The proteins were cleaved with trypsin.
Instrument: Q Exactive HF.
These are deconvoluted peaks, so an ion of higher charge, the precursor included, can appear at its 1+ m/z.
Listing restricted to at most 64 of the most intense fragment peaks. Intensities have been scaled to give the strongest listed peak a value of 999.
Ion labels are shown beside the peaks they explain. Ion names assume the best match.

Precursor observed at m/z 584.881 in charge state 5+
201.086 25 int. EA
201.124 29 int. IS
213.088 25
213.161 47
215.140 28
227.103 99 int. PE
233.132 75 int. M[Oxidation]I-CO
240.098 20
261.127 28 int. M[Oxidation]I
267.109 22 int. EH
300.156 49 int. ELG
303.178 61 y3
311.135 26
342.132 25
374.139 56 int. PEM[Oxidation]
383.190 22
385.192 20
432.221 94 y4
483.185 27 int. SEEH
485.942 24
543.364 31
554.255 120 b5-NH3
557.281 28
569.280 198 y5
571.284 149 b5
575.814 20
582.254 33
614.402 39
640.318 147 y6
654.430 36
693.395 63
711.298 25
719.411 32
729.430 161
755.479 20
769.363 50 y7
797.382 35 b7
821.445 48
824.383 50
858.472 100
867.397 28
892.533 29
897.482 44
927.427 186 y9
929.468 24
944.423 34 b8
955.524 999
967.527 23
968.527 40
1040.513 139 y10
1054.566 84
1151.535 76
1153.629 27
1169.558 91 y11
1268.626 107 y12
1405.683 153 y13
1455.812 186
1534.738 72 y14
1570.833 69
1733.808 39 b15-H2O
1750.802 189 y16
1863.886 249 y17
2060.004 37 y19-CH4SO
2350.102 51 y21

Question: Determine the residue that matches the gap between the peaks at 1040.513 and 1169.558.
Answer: It works out to 129.045, which fits glutamate (E) (residue mass 129.043).

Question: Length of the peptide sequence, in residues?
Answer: 26 amino acid residues.

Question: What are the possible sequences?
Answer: AKEQNPEM[Oxidation]IISEEHVELGTEAHEAGR
Match confidence: high

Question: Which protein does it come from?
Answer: PRC-barrel domain protein (SRIMR7_11620, A0ABY3YY85), residues 171 to 196.

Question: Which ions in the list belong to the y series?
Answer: y3, y4, y5, y6, y7, y9, y10, y11, y12, y13, y14, y16, y17 and y21.

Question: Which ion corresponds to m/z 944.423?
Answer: Peak m/z 944.423 -> b8: the first 8 residues (AKEQNPEM), charge 1+.

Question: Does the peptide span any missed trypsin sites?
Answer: The peptide has 1, after K2.